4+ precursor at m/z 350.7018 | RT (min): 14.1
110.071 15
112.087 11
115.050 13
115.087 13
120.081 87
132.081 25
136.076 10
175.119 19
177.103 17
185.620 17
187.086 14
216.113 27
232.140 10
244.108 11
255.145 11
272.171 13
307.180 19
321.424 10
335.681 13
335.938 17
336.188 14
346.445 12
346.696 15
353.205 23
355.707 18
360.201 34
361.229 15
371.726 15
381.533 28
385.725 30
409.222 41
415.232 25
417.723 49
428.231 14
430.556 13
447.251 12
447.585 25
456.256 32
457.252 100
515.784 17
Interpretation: RGRPVGFPMR(me)GR (confident)
Calculated mass: 1398.7779 Da; Error: +0.1 ppm; Bonds covered: 6 of 11; Observed mass: 1398.778 Da; Order not shown by the fragments: G2-R3, P4-V5, G6-F7, P8-R10
Labelled peaks:
| m/z | ion |
|---|---|
| 175.119 | y1+ |
| 232.140 | y2+ |
| 417.723 | y7++ |
| 515.784 | y9++ |
| 415.232 | y11+++ |
| 185.620 | b3++ |
| 385.725 | b7++ |
| 353.205 | b3-NH3+ |
| 177.103 | b3-NH3++ |
| 346.445 | precursor-NH3++++ |
| 112.087 | R-NH3 immonium |
| 120.081 | F immonium |
| 346.696 | precursor-NH3++++ M+1 |

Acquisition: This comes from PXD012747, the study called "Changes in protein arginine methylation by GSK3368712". Sample from Homo sapiens. Proteolytic enzyme: trypsin. Frag. method: HCD.